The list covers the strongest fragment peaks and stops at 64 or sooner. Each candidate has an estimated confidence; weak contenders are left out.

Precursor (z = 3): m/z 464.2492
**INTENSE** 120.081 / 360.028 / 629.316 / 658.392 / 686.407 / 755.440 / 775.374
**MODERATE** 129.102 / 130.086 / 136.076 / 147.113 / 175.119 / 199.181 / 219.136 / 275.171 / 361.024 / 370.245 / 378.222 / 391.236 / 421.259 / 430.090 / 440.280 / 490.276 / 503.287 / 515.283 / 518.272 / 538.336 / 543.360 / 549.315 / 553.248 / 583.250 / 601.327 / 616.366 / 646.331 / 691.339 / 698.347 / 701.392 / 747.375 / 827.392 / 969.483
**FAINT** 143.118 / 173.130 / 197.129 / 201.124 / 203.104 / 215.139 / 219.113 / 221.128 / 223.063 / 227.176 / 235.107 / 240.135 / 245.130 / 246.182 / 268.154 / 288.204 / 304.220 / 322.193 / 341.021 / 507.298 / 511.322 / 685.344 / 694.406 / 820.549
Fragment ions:
ion	m/z
y1	147.113
y2	275.171
y4	503.287
y5	616.366
b4	518.272
b5	646.331
b6	775.374
y1-H2O	129.102
y1-NH3	130.086
a2	235.107
a4	490.276
a6	747.375
F immonium	120.081
Candidates, best first:
1. FDRVQELLDQK	high, 99%
Molecular formula: C61H99N17O20
Calculated monoisotopic mass: 1389.7252 Da
Precursor mass error: +0.4 ppm
Share of listed intensity explained: 24%
Bond coverage: 6 of 10
Organism: Chlamydomonas reinhardtii
Measured neutral mass: 1389.726 Da

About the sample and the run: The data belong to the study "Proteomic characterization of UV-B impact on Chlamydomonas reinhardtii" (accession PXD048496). The sample was obtained from Chlamydomonas reinhardtii. Recorded for this sample: material: cells, membrane-enriched pellet; treatment: UV-B; time: 16 h; medium: High Salt Medium. Proteolysis: trypsin. Instrument used: Q Exactive HF.